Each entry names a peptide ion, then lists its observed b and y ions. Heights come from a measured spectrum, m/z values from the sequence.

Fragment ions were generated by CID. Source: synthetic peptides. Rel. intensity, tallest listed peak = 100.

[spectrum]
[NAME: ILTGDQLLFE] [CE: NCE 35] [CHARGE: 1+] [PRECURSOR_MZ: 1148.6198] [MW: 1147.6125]
m/z	norm. int.	Annotation
385.245	2	b4
500.271	4	b5
521.297	2	y4
628.330	17	b6
649.356	4	y5
741.414	59	b7
821.404	1	y7
854.498	66	b8
922.452	11	y8
1001.567	100	b9

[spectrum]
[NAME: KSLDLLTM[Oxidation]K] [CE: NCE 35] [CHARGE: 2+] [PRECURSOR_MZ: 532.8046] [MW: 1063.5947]
m/z	norm. int.	Annotation
216.134	4	b2
279.168	1	b5++
294.148	10	y2
311.186	2	y5++
329.218	3	b3
368.699	1	y6++
386.234	1	b7++
395.196	19	y3
425.241	1	y7++
444.245	41	b4
459.752	1	b8++
468.757	2	y8++
508.280	15	y4
557.329	20	b5
621.364	54	y5
670.413	15	b6
736.391	21	y6
771.461	8	b7
849.475	28	y7
918.496	21	b8
936.507	100	y8

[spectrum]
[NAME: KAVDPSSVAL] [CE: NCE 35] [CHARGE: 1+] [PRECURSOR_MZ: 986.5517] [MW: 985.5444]
m/z	norm. int.	Annotation
299.208	2	b3
302.207	1	y3
389.239	1	y4
414.235	31	b4
476.271	1	y5
511.287	1	b5
573.324	99	y6
598.320	6	b6
685.352	13	b7
688.351	6	y7
784.420	100	b8
787.420	1	y8
855.457	58	b9
858.457	3	y9

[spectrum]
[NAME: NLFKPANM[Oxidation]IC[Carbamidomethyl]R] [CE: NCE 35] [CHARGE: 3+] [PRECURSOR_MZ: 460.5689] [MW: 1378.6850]
m/z	norm. int.	Annotation
168.078	1	y2++
175.119	1	y1
224.620	1	y3++
228.134	13	b2
252.152	1	b4++
298.138	1	y4++
335.150	2	y2
336.197	1	b6++
355.160	1	y5++
375.203	3	b3
390.678	1	y6++
393.219	1	b7++
439.205	8	y7++
448.234	5	y3
466.737	1	b8++
503.252	11	y8++
503.298	11	b4
523.279	1	b9++
576.786	100	y9++
595.269	1	y4
600.350	1	b5
603.294	1	b10++
633.328	3	y10++
671.388	1	b6
709.312	1	y5
780.349	1	y6
785.430	1	b7
877.402	2	y7
932.466	1	b8
1045.550	1	b9

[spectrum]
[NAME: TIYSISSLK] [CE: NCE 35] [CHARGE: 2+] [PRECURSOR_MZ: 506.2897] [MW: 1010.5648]
m/z	norm. int.	Annotation
147.113	1	y1
215.139	23	b2
260.197	1	y2
347.229	2	y3
378.202	3	b3
399.224	3	y7++
434.261	4	y4
455.766	1	y8++
465.234	1	b4
547.345	2	y5
578.318	1	b5
634.377	8	y6
665.350	1	b6
752.383	1	b7
797.440	100	y7
865.467	1	b8
910.524	1	y8

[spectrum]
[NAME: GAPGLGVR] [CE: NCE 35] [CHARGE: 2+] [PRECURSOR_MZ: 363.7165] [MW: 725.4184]
m/z	norm. int.	Annotation
129.066	1	b2
175.119	1	y1
226.119	1	b3
251.161	1	y5++
274.187	1	y2
283.140	1	b4
299.687	100	y6++
331.209	4	y3
335.206	1	y7++
396.224	4	b5
444.293	1	y4
453.246	1	b6
501.314	1	y5
552.314	1	b7
598.367	5	y6
669.404	1	y7

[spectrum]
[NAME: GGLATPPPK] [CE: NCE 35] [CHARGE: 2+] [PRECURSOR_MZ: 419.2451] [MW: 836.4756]
m/z	norm. int.	Annotation
147.113	1	y1
219.639	1	y4++
228.134	33	b3
244.166	7	y2
299.171	50	b4
305.682	1	y6++
341.218	8	y3
362.224	40	y7++
390.734	1	y8++
400.219	56	b5
438.271	91	y4
497.272	4	b6
539.319	100	y5
594.325	6	b7
610.356	85	y6
691.377	3	b8
723.440	2	y7